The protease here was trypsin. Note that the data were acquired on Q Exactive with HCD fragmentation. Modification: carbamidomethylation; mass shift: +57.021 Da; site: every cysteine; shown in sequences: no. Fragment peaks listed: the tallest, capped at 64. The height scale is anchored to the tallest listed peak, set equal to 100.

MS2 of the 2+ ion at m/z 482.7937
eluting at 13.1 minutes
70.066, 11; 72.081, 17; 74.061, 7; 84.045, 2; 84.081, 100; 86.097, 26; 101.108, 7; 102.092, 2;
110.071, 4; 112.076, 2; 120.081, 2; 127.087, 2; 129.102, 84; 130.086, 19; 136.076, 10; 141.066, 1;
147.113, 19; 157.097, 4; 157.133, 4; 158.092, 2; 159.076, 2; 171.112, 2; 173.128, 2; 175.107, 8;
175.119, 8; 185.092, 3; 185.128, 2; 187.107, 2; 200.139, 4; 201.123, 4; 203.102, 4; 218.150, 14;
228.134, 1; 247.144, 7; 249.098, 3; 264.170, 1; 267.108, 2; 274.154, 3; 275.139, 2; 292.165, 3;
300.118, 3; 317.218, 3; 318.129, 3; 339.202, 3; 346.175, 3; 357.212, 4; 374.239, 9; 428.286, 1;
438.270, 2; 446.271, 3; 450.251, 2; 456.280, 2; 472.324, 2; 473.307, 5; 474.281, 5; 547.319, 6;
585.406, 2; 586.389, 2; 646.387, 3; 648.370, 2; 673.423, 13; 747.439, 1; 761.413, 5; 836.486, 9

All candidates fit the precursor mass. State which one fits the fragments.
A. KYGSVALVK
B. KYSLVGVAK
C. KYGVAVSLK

B. How many b and y ions does each candidate match? 4 for A, 11 for B and 4 for C.

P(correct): 99%
Annotated peaks:
ion	m/z
immonium V	72.081
immonium K-NH3	84.081
immonium L/I	86.097
a1	101.108
y1-H2O	129.102
y1-NH3	130.086
immonium Y	136.076
y1	147.113
y2-H2O	200.139
y2-NH3	201.123
y2	218.150
internal-GVA	228.134
a2	264.170
b2-H2O	274.154
b2-NH3	275.139
b2	292.165
y3	317.218
y4-NH3	357.212
y4	374.239
y5-NH3	456.280
y5	473.307
precursor-NH3++	474.281
y6	586.389
b6	648.370
y7	673.423
b7	747.439
y8	836.486